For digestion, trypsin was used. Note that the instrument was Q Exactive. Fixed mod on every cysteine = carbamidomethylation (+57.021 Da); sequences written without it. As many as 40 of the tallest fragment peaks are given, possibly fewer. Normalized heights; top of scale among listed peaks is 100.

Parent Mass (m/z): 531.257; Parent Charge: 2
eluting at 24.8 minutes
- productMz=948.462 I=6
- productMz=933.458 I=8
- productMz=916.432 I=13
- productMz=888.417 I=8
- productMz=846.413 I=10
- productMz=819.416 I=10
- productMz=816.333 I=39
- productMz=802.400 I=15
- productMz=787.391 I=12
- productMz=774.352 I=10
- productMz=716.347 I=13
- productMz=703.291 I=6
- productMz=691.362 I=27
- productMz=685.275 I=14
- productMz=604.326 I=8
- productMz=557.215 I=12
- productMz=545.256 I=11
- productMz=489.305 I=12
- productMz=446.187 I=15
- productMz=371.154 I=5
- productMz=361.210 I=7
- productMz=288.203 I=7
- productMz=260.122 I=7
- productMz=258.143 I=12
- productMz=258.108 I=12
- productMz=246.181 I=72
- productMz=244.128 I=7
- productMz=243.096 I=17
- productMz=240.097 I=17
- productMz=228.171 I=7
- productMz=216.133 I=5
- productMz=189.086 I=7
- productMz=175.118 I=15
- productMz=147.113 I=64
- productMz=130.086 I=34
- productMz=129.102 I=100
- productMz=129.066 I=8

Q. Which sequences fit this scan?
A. (ac)-AEQSDKDVK 99%

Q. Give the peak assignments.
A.
- y(1)-H2O, 129.102
- y(1)-NH3, 130.086
- y(1), 147.113
- int DK-CO, 216.133
- y(2)-H2O, 228.171
- int EQ-H2O, 240.097
- b(2), 243.096
- int DK, 244.128
- y(2), 246.181
- int EQ, 258.108
- y(3), 361.210
- b(3), 371.154
- int SDKD, 446.187
- y(4), 489.305
- y(5), 604.326
- y(6), 691.362
- y(7)-NH3, 802.400
- b(7), 816.333
- y(7), 819.416
- y(8), 948.462

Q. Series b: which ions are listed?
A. b2, b3 and b7.

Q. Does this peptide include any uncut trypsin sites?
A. Yes; the enzyme missed 1, after K6.

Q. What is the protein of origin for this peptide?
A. Cytochrome b5 (Cyb5a, P00173), residues 2 to 10 (not unique: other genes encoding it, 1).